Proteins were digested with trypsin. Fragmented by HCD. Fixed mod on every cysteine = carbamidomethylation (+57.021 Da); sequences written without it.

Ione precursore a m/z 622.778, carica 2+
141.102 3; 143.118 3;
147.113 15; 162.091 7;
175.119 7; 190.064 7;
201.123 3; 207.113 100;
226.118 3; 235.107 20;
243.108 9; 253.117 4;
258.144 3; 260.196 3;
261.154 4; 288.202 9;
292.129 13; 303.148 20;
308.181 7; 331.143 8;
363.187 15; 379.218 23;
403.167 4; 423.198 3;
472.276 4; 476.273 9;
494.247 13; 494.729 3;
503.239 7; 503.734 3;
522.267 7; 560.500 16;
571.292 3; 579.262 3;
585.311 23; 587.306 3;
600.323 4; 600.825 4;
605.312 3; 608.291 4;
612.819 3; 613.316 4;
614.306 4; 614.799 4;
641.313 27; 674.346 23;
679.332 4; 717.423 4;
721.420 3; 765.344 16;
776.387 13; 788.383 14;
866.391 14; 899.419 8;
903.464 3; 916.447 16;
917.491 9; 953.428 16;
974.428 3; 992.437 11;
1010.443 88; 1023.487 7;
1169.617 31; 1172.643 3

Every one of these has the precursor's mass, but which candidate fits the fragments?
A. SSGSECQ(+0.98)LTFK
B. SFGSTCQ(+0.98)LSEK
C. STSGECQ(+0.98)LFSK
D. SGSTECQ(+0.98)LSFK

Candidate B, SFGSTCQ(+0.98)LSEK. Matched b and y ion counts: 2 for A, 11 for B, 2 for C and 2 for D.

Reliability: 99%
Fragment matches: 207.113 (a2); 1010.443 (y9); 235.107 (b2); 765.344 (y6); 953.428 (y8); 147.113 (y1); 363.187 (y3); 866.391 (y7); 292.129 (b3); 992.437 (y9-H2O); 476.273 (y4); 403.167 (internal CQ(+0.98)L); 605.312 (y5); 258.144 (y2-H2O); 579.262 (y10++); 587.306 (y5-H2O); 201.123 (internal LS)